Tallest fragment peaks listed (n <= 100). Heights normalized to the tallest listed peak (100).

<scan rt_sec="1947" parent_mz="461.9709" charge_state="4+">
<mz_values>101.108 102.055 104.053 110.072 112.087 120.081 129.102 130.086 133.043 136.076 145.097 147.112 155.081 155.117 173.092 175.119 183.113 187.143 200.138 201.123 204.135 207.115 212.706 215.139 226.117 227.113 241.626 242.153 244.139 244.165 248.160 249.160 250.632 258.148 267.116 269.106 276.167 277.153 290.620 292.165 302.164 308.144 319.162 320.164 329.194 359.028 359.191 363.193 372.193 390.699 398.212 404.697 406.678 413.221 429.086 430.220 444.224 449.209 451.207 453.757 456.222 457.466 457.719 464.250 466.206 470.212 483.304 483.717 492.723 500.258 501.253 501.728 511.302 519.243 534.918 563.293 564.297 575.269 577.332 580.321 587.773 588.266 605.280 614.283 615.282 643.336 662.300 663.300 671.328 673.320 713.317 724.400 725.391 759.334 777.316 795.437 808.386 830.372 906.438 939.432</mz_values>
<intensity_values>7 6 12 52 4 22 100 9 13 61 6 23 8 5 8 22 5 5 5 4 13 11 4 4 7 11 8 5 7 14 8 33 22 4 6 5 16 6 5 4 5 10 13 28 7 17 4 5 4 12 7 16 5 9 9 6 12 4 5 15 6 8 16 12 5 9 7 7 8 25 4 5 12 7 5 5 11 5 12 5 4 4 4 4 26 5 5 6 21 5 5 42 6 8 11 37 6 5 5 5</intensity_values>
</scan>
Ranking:
* SRPGLC(cam)HMYKDSHTR	0.99
Theoretical neutral mass: 1843.8570 Da | Precursor error: -1.4 ppm | Share of listed intensity explained: 40% | Bonds covered: 12 of 14 | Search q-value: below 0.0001 | From protein: Isoform 4 of Myelin basic protein (Mbp, P04370-4) | Position in protein: 74-88 | Organism: Mus musculus
Matched peaks:
y1: 175.12
y2: 276.17
y3: 413.22
y3++: 207.12
y4: 500.26
y4++: 250.63
y5: 615.28
y5++: 308.14
y6++: 372.19
y7: 906.44
y8++: 519.24
y9++: 587.77
b2: 244.14
b4: 398.21
b5: 511.30
b6: 671.33
b7: 808.39
b7++: 404.70
b8: 939.43
b8++: 470.21
b11++: 673.32
b11+++: 449.21
y4-H2O++: 241.63
y6-H2O++: 363.19
b2-NH3: 227.11
a5: 483.30
a6: 643.34
p-H2O++++: 457.47
p-NH3++++: 457.72
imm(K): 101.11
imm(M): 104.05
imm(H): 110.07
imm(R-NH3): 112.09
imm(C(cam)): 133.04
imm(Y): 136.08

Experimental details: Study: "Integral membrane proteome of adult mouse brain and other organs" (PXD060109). The sample was sourced from Mus musculus. The peptides come from proteins digested with trypsin.